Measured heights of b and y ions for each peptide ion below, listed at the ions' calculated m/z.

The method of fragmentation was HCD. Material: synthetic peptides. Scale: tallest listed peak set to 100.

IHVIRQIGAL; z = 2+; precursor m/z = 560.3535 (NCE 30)
132.102 7 y1
203.139 4 y2
251.150 77 b2
260.160 2 y3
350.219 27 b3
373.245 1 y4
374.235 11 b6^2+
430.777 14 b7^2+
459.288 20 b8^2+
463.303 2 b4
494.806 30 b9^2+
503.811 82 y9^2+
619.404 2 b5
657.404 11 y6
747.462 5 b6
770.488 42 y7
860.547 5 b7
869.557 100 y8
917.568 6 b8
988.605 6 b9
1006.616 4 y9

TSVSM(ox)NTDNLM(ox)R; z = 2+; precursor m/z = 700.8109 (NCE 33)
175.119 41 y1
189.087 94 b2
288.155 15 b3
322.154 35 y2
375.187 21 b4
435.238 22 y3
440.203 6 y7^2+
513.721 21 y8^2+
522.223 5 b5
549.281 44 y4
557.237 37 y9^2+
606.771 14 y10^2+
636.266 2 b6
650.287 2 y11^2+
664.308 54 y5
737.313 1 b7
765.356 56 y6
852.340 2 b8
879.399 100 y7
966.383 1 b9
1026.434 31 y8
1113.466 90 y9
1212.535 7 y10

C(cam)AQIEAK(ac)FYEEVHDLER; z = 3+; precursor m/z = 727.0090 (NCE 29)
232.075 48 b2
360.134 100 b3
417.246 14 y3
532.273 14 y4
595.278 15 y9^2+
668.812 26 y10^2+
669.331 60 y5
753.865 45 y11^2+
789.383 98 y12^2+
853.905 90 y13^2+
897.442 17 y7
910.447 94 y14^2+
974.476 51 y15^2+
1026.485 51 y8
1189.548 45 y9
1336.617 50 y10

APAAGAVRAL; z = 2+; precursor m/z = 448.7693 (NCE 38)
132.102 3 y1
169.097 51 b2
240.134 23 b3
311.171 2 b4
359.240 4 y3
368.193 2 b5
413.251 5 y9^2+
458.309 6 y4
529.346 6 y5
586.367 45 y6
657.404 77 y7
694.399 1 b8
728.441 100 y8
825.494 6 y9

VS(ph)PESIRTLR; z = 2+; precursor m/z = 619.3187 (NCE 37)
175.119 77 y1
288.203 7 y2
329.722 5 y5^2+
373.238 55 y6^2+
389.251 19 y3
437.759 2 y7^2+
486.285 100 y8^2+
545.352 3 y4
658.436 2 y5
745.468 8 y6
874.510 6 y7
971.563 4 y8

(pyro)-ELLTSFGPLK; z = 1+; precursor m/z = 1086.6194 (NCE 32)
147.113 9 y1
260.197 6 y2
338.207 7 b3
357.250 64 y3
414.271 100 y4
439.255 24 b4
526.287 9 b5
561.340 40 y5
648.372 32 y6
730.377 18 b7
749.419 31 y7
827.430 8 b8
862.503 9 y8